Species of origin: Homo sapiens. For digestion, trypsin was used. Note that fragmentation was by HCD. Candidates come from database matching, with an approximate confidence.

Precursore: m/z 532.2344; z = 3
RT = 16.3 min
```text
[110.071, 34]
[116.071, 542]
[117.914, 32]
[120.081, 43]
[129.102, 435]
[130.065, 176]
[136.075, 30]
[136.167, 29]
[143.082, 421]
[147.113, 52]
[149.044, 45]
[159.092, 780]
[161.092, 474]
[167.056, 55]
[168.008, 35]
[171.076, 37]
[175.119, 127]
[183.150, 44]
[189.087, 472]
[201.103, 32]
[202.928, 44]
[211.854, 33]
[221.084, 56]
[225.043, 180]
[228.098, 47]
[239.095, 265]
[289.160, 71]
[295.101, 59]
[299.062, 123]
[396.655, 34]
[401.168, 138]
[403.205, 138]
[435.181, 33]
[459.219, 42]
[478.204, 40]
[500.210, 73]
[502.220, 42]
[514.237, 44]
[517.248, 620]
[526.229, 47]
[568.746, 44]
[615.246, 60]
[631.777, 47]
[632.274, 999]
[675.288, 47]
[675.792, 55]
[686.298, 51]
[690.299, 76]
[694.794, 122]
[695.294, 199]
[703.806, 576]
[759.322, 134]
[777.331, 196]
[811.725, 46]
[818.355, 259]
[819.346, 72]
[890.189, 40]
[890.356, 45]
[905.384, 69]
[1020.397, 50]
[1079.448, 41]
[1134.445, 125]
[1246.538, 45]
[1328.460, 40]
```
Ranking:
#1 STGSKNDSWDNNNR | 0.99
Molecular formula: C62H95N23O27; Explained intensity: 63%; Bonds covered: 12 of 13; Protein match: Trinucleotide repeat-containing gene 6B protein (TNRC6B, Q9UPQ9); Residues: 465-478; Taxon: Homo sapiens; Neutral mass: 1593.681 Da; Residues whose order the peaks leave open: S1-T2
Fragment matches:
159.092 imm W
161.092 a2
171.076 b2-H2O
175.119 y1
189.087 b2
228.098 b3-H2O
289.160 y2
401.168 y6-NH3++
403.205 y3
517.248 y4
526.229 precursor-H2O+++
615.246 y5-NH3
631.777 y10++
632.274 y5
675.288 y11++
675.792 y11++ 13C
690.299 b7
694.794 y12-H2O++
695.294 y12-NH3++
703.806 y12++
759.322 b8-H2O
777.331 b8
818.355 y6
905.384 y7
1020.397 y8
1134.445 y9